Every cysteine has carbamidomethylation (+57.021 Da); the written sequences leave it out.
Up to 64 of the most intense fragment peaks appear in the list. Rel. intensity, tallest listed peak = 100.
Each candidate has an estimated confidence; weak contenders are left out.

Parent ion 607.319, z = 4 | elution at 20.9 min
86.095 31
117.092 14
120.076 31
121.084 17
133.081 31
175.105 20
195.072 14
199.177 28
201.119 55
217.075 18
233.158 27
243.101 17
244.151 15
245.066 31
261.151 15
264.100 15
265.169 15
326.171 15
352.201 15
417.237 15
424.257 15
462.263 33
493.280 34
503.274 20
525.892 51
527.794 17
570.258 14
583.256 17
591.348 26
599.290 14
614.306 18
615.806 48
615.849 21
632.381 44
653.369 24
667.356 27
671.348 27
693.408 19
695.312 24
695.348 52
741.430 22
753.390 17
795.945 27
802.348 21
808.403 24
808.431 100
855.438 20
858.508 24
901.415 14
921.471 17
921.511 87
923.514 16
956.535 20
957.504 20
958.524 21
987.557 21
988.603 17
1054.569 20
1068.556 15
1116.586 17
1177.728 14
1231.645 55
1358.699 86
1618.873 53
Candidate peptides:
1. DEVTHLILFQNMINALRNER, probability 0.90
Calculated mass: 2425.2536 Da; Bond coverage: 6 of 19; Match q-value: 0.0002; From protein: Ribonucleoside-diphosphate reductase subunit beta (nrdB, P55983); Position in protein: 218-237; Species: Helicobacter pylori; Neutral mass: 2425.247 Da; Residues whose order the peaks leave open: D1-L6, Q10-N11, I13-R20
Explained peaks:
m/z 86.095: imm. L/I
m/z 352.201: int THL
m/z 493.280: y8++
m/z 671.348: y11-NH3++
m/z 695.348: b6
m/z 753.390: y12++
m/z 808.431: b7
m/z 855.438: y7-NH3
m/z 921.511: b8
m/z 1068.556: b9
m/z 1116.586: y9
m/z 1358.699: y11
m/z 1618.873: y13

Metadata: The protease used was trypsin.